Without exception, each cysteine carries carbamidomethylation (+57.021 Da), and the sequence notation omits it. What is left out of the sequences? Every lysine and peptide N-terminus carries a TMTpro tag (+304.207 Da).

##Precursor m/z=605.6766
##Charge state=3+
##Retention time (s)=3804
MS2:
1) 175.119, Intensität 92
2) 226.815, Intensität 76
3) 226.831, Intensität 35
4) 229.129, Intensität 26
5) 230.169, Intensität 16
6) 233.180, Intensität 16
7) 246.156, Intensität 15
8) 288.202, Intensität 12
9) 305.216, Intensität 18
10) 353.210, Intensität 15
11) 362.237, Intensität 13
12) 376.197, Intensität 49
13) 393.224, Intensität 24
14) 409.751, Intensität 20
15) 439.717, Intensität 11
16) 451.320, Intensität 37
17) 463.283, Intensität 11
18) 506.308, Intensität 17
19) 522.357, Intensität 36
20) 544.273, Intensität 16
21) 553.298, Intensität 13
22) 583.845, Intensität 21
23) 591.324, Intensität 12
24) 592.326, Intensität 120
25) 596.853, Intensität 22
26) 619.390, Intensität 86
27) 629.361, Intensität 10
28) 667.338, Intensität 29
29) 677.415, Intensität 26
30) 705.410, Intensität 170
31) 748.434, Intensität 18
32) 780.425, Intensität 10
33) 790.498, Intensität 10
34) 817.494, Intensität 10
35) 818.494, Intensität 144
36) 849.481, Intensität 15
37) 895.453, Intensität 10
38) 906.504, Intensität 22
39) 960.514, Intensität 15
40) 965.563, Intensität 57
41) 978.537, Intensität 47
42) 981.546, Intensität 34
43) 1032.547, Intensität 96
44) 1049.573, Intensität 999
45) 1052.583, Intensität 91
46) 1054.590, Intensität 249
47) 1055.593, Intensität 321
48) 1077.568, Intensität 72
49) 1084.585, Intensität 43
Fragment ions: y1 at 451.320 | y2 at 522.357 | b3 at 667.338 | intact tag at 305.216 | b2 at 553.298 | b4 at 780.425 | b5 at 895.453
Ranking:
- TM(ox)NIDVDAIAK 0.90
Mods: oxidation on M2; Monoisotopic mass: 1814.0105 Da; Precursor mass error: -1.4 ppm; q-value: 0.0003; Protein's organism: Bdellovibrio bacteriovorus; Measured neutral mass: 1814.008 Da; Order taken from the database: T1-M2, V6-I9
Probable co-eluting peptide: GTEIIFAR [z=2] - y1 at 175.119 | y2 at 246.156 | y3 at 393.224 | b2 at 463.283 | y4 at 506.308 | b3 at 592.326 | y5 at 619.390 | b4 at 705.410 | y6 at 748.434 | b5 at 818.494 | y7 at 849.481 | b6 at 965.563

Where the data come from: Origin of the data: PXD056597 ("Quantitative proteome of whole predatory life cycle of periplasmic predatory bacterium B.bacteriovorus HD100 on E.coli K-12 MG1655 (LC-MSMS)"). Organism: Bdellovibrio bacteriovorus HD100. The enzyme used for digestion was trypsin. Which instrument? Orbitrap Fusion Lumos.